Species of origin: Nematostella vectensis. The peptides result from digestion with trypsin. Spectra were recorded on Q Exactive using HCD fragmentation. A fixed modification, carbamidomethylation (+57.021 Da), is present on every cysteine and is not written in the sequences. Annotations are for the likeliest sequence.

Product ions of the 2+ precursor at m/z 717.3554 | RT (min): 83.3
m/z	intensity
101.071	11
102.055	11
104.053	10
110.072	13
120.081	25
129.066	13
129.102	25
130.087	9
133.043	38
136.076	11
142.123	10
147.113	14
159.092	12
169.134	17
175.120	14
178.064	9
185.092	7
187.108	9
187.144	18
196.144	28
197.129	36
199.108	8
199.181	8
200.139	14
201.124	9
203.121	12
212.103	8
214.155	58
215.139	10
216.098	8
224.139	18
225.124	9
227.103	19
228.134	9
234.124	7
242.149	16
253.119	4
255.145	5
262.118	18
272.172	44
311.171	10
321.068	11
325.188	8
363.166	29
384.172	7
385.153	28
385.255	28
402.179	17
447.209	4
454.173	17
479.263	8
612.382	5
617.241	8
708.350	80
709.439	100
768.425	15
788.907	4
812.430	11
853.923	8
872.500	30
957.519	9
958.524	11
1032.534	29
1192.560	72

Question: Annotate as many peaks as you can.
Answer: y6 709.439, prec-H2O^2 708.350, y9 1192.560, a2 214.155, y2 272.172, imm. C(cam) 133.043, y7 872.500, y8 1032.534, y3 385.255, b3-NH3 385.153, b2-H2O 224.139, b3 402.179, b2 242.149, internal NI-CO 200.139, y1 175.120, imm. Y 136.076, a1 101.071, internal CC 321.068, internal NI 228.134, b2-NH3 225.124, internal PNI 325.188, internal PN 212.103, b3-H2O 384.172, y2-NH3 255.145, y5 612.382

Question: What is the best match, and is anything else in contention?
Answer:
#1 QICCYPNILPR 99%

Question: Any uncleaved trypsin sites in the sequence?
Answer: None were missed.

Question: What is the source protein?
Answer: Galaxin-like repeats domain-containing protein (NEMVEDRAFT_v1g153189, A8DV00), residues 129 to 139.